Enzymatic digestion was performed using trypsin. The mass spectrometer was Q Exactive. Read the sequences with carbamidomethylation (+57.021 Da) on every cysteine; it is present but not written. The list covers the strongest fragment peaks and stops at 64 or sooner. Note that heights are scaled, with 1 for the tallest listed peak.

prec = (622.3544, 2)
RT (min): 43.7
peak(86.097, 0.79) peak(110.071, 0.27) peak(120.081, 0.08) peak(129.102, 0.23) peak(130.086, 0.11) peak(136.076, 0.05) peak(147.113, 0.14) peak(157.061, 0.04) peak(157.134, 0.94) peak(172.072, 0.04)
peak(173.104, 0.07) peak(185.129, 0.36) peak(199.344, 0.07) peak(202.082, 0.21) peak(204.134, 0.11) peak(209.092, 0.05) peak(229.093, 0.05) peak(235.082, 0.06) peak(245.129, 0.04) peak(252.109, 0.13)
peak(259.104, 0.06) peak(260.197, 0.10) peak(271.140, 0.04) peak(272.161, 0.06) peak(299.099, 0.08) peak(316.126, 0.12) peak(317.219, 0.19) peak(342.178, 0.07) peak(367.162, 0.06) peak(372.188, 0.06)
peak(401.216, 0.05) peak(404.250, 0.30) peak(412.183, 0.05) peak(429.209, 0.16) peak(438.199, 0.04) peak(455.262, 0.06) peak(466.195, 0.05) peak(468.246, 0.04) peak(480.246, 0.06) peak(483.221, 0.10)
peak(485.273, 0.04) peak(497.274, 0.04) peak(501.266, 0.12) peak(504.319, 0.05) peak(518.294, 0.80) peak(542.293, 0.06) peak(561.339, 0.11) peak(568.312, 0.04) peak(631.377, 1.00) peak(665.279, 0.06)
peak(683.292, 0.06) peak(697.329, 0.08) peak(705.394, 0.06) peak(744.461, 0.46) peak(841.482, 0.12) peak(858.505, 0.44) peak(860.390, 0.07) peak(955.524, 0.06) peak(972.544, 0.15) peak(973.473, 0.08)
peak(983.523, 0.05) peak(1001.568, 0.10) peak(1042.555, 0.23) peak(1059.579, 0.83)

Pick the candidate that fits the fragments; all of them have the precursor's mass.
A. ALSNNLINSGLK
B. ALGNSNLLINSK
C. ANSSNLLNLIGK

Answer: A
Matched b and y ions stand at 12 for A, 3 for B and 3 for C.

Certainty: almost certain
Identified fragments: 147.113 [y1], 260.197 [y2], 317.219 [y3], 404.250 [y4], 518.294 [y5], 631.377 [y6], 744.461 [y7], 858.505 [y8], 972.544 [y9], 1059.579 [y10], 185.129 [b2], 272.161 [b3], 129.102 [y1-H2O], 130.086 [y1-NH3], 501.266 [y5-NH3], 841.482 [y8-NH3], 955.524 [y9-NH3], 1042.555 [y10-NH3], 483.221 [b5-NH3], 157.134 [a2], 202.082 [internal-SN], 229.093 [internal-NN], 259.104 [internal-NSG], 316.126 [internal-SNN], 342.178 [internal-NNL], 372.188 [internal-INSG], 429.209 [internal-LSNN], 455.262 [internal-NNLI], 86.097 [immonium L/I]